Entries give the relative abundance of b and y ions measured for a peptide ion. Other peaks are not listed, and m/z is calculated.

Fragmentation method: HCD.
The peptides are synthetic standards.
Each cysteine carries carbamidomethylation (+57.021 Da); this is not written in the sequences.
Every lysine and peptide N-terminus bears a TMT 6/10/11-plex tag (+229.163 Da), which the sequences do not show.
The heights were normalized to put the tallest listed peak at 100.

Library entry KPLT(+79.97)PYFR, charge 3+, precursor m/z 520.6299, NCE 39
'175.119': 43 y1, '291.655': 2 y4^2, '294.218': 71 b1^2, '322.187': 11 y2, '342.744': 9 b2^2, '399.286': 28 b3^2,
'485.251': 3 y3, '582.303': 100 y4, '587.428': 21 b1, '619.851': 3 b6^2, '973.454': 1 y7

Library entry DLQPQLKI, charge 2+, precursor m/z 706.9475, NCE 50
'345.197': 100 b1, '458.281': 22 b2, '489.360': 11 y2, '586.340': 16 b3, '602.444': 4 y3, '683.393': 1 b4,
'730.502': 1 y4, '811.451': 2 b5, '827.555': 3 y5

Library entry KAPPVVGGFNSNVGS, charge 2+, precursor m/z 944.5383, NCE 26
'262.140': 2 y3, '376.183': 3 y4, '463.215': 3 y5, '554.368': 7 b7^2, '577.258': 4 y6, '582.879': 12 b8^2,
'587.428': 27 b1, '656.413': 19 b9^2, '658.465': 63 b2, '713.435': 37 b10^2, '724.326': 1 y7, '755.518': 4 b3,
'756.951': 38 b11^2, '781.348': 1 y8, '813.972': 100 b12^2, '838.369': 6 y9, '863.506': 91 b13^2, '892.017': 21 b14^2,
'937.437': 3 y10, '951.639': 23 b5, '1050.708': 30 b6, '1107.729': 7 b7, '1164.750': 6 b8, '1230.611': 12 y13,
'1311.819': 7 b9, '1425.862': 3 b10

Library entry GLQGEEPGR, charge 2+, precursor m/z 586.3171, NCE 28
'175.119': 13 y1, '287.192': 5 b1, '329.193': 100 y3, '400.276': 8 b2, '458.236': 29 y4, '528.334': 9 b3,
'644.300': 5 y6, '714.398': 25 b5, '772.358': 3 y7, '843.441': 53 b6, '885.442': 2 y8, '997.515': 3 b8

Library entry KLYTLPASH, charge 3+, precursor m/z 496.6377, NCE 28
'156.077': 85 y1, '243.109': 20 y2, '294.218': 3 b1^2, '314.146': 1 y3, '350.760': 4 b2^2, '411.199': 9 y4,
'432.291': 9 b3^2, '482.815': 37 b4^2, '539.357': 100 b5^2, '587.884': 11 b6^2, '623.402': 78 b7^2, '625.330': 1 y6,
'666.918': 64 b8^2, '964.623': 3 b4, '1077.707': 8 b5

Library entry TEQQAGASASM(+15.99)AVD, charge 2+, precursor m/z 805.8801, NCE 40
'331.218': 22 b1, '460.260': 44 b2, '588.319': 63 b3, '716.378': 100 b4, '787.415': 77 b5, '844.436': 89 b6,
'915.473': 79 b7, '1002.505': 43 b8, '1073.542': 17 b9

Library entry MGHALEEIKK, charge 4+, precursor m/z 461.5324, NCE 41
'278.149': 84 b3^2, '313.668': 20 b4^2, '361.211': 21 b1, '367.270': 9 y2^2, '370.210': 2 b5^2, '376.276': 21 y1,
'418.232': 100 b2, '423.812': 12 y3^2, '434.731': 2 b6^2, '488.334': 23 y4^2, '552.855': 32 y5^2, '555.291': 35 b3,
'609.397': 15 y6^2, '626.328': 11 b4, '644.916': 8 y7^2, '733.534': 2 y2, '739.412': 2 b5, '868.455': 2 b6

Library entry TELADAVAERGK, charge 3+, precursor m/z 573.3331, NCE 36
'295.203': 4 y3^2, '331.218': 1 b1, '359.724': 1 y4^2, '376.276': 1 y1, '395.243': 1 y5^2, '433.297': 4 y2,
'444.777': 1 y6^2, '460.260': 2 b2, '480.295': 23 y7^2, '537.809': 1 y8^2, '573.327': 100 y9^2, '629.869': 1 y10^2,
'643.351': 1 b10^2, '644.382': 1 b4, '694.391': 1 y11^2, '759.409': 5 b5, '830.446': 2 b6, '929.514': 1 b7

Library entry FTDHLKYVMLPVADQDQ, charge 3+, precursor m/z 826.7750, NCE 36
'147.076': 21 y1, '262.103': 21 y2, '365.690': 6 b4^2, '377.239': 6 b1, '390.162': 3 y3, '422.232': 2 b5^2,
'478.286': 2 b2, '505.189': 2 y4, '576.226': 2 y5, '593.313': 30 b3, '600.861': 28 b6^2, '682.392': 51 b7^2,
'730.372': 8 b4, '731.927': 81 b8^2, '772.347': 5 y7, '797.447': 100 b9^2, '843.456': 5 b5, '853.989': 50 b10^2,
'902.515': 5 b11^2, '952.049': 6 b12^2, '987.568': 1 b13^2, '1045.081': 4 b14^2, '1200.714': 1 b6, '1363.777': 2 b7,
'1462.846': 2 b8, '1593.886': 2 b9